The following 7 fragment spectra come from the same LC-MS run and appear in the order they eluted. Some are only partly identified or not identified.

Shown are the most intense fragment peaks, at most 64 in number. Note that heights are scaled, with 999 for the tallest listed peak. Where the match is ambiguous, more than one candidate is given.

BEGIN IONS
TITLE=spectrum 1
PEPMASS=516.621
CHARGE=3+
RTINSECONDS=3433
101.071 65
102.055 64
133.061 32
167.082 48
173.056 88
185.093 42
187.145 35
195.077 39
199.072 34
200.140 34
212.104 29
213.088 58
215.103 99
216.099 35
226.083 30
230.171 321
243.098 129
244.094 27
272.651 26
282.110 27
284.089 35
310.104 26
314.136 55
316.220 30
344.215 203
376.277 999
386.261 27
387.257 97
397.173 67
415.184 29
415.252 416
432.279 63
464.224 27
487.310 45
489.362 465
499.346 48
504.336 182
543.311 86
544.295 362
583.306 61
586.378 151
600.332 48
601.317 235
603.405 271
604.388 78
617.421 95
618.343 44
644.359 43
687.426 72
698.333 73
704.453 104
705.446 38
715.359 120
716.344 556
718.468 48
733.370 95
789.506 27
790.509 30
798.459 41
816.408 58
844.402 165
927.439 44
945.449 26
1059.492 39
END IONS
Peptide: (tmt)-NAQ(deam)GDQTNLK(tmt) (confident)
Theoretical neutral mass: 1546.8357 Da | Neutral mass: 1546.841 Da
Annotated peaks: 376.277 is y(1), 489.362 is y(2), 603.405 is y(3), 704.453 is y(4), 344.215 is b(1), 415.252 is b(2), 544.295 is b(3), 601.317 is b(4), 716.344 is b(5), 844.402 is b(6), 945.449 is b(7), 1059.492 is b(8), 586.378 is y(3)-NH3, 687.426 is y(4)-NH3, 583.306 is b(4)-H2O, 698.333 is b(5)-H2O, 927.439 is b(7)-H2O, 316.220 is a(1), 387.257 is a(2), 816.408 is a(6), 173.056 is GD internal, 216.099 is TN internal, 244.094 is DQ internal, 101.071 is immonium Q, 230.171 is intact tag

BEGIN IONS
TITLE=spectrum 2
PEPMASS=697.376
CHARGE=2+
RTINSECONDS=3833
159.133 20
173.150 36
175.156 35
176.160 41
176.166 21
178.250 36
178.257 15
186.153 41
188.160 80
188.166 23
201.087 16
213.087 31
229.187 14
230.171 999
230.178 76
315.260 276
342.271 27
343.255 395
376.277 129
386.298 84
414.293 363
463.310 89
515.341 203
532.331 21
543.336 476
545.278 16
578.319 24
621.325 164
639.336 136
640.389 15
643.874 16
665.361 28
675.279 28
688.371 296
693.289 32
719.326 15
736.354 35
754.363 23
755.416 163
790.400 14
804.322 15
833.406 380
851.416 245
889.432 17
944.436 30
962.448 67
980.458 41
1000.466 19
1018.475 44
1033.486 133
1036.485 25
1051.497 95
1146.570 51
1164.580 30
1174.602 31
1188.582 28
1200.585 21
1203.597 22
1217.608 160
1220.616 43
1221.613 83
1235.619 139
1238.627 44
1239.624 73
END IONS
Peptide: no peptide assigned
Neutral mass: 1392.737 Da

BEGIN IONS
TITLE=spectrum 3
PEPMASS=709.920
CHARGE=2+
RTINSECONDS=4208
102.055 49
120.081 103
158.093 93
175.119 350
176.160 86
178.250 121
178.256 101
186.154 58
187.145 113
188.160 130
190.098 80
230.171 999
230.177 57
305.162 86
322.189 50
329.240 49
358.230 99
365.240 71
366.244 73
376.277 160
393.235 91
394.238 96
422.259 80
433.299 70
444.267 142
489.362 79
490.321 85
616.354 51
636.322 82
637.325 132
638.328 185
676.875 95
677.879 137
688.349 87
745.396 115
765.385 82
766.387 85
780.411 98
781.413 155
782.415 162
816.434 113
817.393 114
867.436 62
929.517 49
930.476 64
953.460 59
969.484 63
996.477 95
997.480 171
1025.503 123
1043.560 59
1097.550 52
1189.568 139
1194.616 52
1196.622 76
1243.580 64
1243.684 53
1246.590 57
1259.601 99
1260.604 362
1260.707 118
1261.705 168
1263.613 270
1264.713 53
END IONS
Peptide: (tmt)-QAGSDEILK(tmt) (likely)
Neutral mass: 1417.825 Da
Annotated peaks: 376.277 is y(1), 489.362 is y(2), 358.230 is b(1), 688.349 is b(5), 817.393 is b(6), 930.476 is b(7), 1043.560 is b(8), 102.055 is immonium E, 230.171 is intact tag

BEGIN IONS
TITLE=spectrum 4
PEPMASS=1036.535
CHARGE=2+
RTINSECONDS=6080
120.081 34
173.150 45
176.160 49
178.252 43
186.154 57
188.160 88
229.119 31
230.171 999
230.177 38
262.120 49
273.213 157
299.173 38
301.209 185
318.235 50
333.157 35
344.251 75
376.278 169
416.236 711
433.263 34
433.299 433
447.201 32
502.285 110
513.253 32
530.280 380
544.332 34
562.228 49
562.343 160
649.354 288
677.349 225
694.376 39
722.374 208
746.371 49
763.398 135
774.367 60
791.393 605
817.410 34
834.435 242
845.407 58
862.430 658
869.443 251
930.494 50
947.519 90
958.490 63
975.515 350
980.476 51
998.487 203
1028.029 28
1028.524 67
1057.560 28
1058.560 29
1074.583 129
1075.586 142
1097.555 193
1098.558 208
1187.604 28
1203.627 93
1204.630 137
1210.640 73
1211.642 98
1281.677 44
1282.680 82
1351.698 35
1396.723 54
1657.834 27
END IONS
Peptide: (tmt)-ADNFNAIVEFC(cam)EGK(tmt) (confident)
Theoretical neutral mass: 2071.0450 Da | Neutral mass: 2071.055 Da | Termini: one end was not made by the enzyme
Annotated peaks: 376.278 is y(1), 433.299 is y(2), 562.343 is y(3), 722.374 is y(4), 869.443 is y(5), 998.487 is y(6), 1097.555 is y(7), 1210.640 is y(8), 1281.677 is y(9), 301.209 is b(1), 416.236 is b(2), 530.280 is b(3), 677.349 is b(4), 791.393 is b(5), 862.430 is b(6), 975.515 is b(7), 1074.583 is b(8), 1203.627 is b(9), 544.332 is y(3)-H2O, 980.476 is y(6)-H2O, 513.253 is b(3)-NH3, 774.367 is b(5)-NH3, 845.407 is b(6)-NH3, 958.490 is b(7)-NH3, 1057.560 is b(8)-NH3, 273.213 is a(1), 502.285 is a(3), 649.354 is a(4), 763.398 is a(5), 834.435 is a(6), 947.519 is a(7), 1028.029 is prec-NH3++, 229.119 is VE internal, 262.120 is NF internal, 299.173 is NAI internal, 333.157 is FNA internal, 447.201 is NFNA internal, 120.081 is immonium F, 230.171 is intact tag, 1028.524 is prec-NH3++ M+1, 1058.560 is b(8)-NH3 M+1, 1075.586 is b(8) M+1, 1098.558 is y(7) M+1, 1204.630 is b(9) M+1, 1211.642 is y(8) M+1

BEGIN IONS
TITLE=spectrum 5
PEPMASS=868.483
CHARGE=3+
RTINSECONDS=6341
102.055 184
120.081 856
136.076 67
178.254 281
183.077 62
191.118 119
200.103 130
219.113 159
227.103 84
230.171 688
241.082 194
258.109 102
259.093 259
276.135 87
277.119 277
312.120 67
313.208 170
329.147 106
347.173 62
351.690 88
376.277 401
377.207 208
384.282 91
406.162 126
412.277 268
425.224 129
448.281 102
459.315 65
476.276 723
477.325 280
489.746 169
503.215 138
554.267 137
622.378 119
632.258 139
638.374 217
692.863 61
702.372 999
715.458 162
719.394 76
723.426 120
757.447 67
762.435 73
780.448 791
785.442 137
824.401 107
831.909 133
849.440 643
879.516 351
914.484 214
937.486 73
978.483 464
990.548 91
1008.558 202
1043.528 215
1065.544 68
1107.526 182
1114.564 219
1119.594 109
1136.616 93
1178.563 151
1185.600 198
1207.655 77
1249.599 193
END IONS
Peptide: (tmt)-K(tmt)AYEDEW(kyn)YDLLPIEK(tmt) (unlikely)
Neutral mass: 2602.427 Da
Annotated peaks: 376.277 is y(1), 715.458 is y(4), 692.863 is b(7)++, 831.909 is b(9)++, 102.055 is immonium E, 136.076 is immonium Y, 230.171 is intact tag

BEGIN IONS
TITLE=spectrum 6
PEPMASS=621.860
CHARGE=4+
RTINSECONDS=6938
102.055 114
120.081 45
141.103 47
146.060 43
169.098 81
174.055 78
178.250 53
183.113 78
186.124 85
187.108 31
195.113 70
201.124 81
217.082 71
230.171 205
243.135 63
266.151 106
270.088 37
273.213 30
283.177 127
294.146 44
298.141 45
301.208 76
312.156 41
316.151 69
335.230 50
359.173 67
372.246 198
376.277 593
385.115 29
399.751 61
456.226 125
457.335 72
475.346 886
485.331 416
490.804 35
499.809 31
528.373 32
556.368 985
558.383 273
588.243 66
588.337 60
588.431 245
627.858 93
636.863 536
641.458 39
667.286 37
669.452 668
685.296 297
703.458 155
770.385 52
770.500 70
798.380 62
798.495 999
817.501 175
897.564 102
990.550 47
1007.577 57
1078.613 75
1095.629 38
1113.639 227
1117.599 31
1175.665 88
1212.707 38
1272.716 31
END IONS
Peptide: (tmt)-AAIALEVTDVPPAW(kyn)NDIVK(tmt) (probable)
Theoretical neutral mass: 2483.4041 Da | Neutral mass: 2483.411 Da
Annotated peaks: 376.277 is y(1), 475.346 is y(2), 588.431 is y(3), 703.458 is y(4), 817.501 is y(5), 1007.577 is y(6), 1078.613 is y(7), 1175.665 is y(8), 588.337 is y(8)++, 1272.716 is y(9), 636.863 is y(9)++, 301.208 is b(1), 372.246 is b(2), 485.331 is b(3), 556.368 is b(4), 669.452 is b(5), 798.495 is b(6), 897.564 is b(7), 1113.639 is b(9), 1212.707 is b(10), 990.550 is y(6)-NH3, 627.858 is y(9)-H2O++, 1095.629 is b(9)-H2O, 273.213 is a(1), 457.335 is a(3), 528.373 is a(4), 641.458 is a(5), 770.500 is a(6), 141.103 is PA-CO internal, 169.098 is PA internal, 183.113 is VT-H2O internal, 195.113 is PP internal, 201.124 is VT internal, 217.082 is TD internal, 243.135 is LE internal, 266.151 is PPA internal, 298.141 is VTD-H2O internal, 312.156 is DVP internal, 316.151 is VTD internal, 359.173 is PAW(kyn) internal, 456.226 is PPAW(kyn) internal, 588.243 is PAW(kyn)ND internal, 685.296 is PPAW(kyn)ND internal, 102.055 is immonium E, 230.171 is intact tag

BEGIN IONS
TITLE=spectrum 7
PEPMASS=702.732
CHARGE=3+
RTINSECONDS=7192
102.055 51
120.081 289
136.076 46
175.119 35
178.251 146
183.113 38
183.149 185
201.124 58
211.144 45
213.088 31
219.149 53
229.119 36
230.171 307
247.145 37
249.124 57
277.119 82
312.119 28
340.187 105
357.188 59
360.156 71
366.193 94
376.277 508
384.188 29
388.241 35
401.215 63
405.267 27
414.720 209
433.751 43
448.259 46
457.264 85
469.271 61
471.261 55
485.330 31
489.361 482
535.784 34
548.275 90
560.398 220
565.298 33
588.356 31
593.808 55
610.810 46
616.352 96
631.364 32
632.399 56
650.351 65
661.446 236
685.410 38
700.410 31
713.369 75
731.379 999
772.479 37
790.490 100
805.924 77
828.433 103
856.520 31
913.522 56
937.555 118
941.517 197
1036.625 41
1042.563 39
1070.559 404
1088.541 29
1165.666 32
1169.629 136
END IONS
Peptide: (tmt)-TGK(succ)DPIEVFETALK(tmt) (probable)
Theoretical neutral mass: 2105.1662 Da | Neutral mass: 2105.174 Da
Annotated peaks: 376.277 is y(1), 489.361 is y(2), 560.398 is y(3), 661.446 is y(4), 790.490 is y(5), 937.555 is y(6), 1036.625 is y(7), 1165.666 is y(8), 388.241 is b(2), 616.352 is b(3), 731.379 is b(4), 366.193 is b(4)++, 828.433 is b(5), 414.720 is b(5)++, 941.517 is b(6), 471.261 is b(6)++, 1070.559 is b(7), 535.784 is b(7)++, 1169.629 is b(8), 772.479 is y(5)-H2O, 631.364 is y(9)-NH3++, 713.369 is b(4)-H2O, 357.188 is b(4)-H2O++, 588.356 is a(3), 913.522 is a(6), 1042.563 is a(7), 183.149 is PI-CO internal, 201.124 is EV-CO internal, 211.144 is PI internal, 213.088 is DP internal, 219.149 is VF-CO internal, 229.119 is EV internal, 247.145 is VF internal, 249.124 is FE-CO internal, 277.119 is FE internal, 340.187 is PIE internal, 102.055 is immonium E, 120.081 is immonium F, 230.171 is intact tag

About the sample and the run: Species of origin: Desulfitobacterium hafniense DCB-2. Sample details: strain: DCB-2; material: cells; extract: OFF-Gel peptide fraction; fraction: 01. The proteins were cleaved with trypsin. Acquisition: HCD on Orbitrap Fusion Lumos.